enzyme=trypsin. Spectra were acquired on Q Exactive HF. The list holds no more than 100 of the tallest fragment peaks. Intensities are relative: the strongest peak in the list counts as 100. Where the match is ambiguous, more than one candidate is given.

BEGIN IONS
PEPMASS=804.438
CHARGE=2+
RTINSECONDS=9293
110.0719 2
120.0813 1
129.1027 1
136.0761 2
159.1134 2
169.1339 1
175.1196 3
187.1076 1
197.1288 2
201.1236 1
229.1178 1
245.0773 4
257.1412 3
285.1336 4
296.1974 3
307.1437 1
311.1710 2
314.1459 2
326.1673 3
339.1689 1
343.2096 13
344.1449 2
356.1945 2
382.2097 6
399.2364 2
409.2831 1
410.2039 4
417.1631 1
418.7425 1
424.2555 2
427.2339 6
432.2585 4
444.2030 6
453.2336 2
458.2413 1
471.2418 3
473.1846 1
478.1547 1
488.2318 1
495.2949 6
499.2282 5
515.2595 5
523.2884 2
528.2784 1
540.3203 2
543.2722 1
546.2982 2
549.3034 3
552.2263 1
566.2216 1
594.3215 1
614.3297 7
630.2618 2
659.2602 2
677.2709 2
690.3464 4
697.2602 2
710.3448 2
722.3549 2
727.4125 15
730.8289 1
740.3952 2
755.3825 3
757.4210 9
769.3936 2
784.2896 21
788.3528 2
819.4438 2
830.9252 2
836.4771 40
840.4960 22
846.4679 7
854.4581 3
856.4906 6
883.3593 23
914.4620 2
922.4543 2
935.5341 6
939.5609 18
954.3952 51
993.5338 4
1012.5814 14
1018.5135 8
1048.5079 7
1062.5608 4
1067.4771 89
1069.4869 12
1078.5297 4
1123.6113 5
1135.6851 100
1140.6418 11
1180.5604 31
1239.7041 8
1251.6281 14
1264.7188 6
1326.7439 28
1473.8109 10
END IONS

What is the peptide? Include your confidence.
EDVEPVVIIVGDPAR 99%

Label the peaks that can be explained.
y1 = 175.1196, b2 = 245.0773, internal-PVV = 296.1974, y3 = 343.2096, b3 = 344.1449, internal-PVVI = 409.2831, y4 = 458.2413, b4 = 473.1846, y5 = 515.2595, b5-H2O = 552.2263, y6 = 614.3297, y7 = 727.4125, y8 = 840.4960, y9 = 939.5609, y11 = 1135.6851, y12 = 1264.7188

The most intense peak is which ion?
The peak at m/z 1135.6851 is y11: the last 11 residues (PVVIIVGDPAR), charge 1+.

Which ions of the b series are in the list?
b2, b3 and b4.

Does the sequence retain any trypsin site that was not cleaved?
None were missed.

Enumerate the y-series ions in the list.
y1, y3, y4, y5, y6, y7, y8, y9, y11 and y12.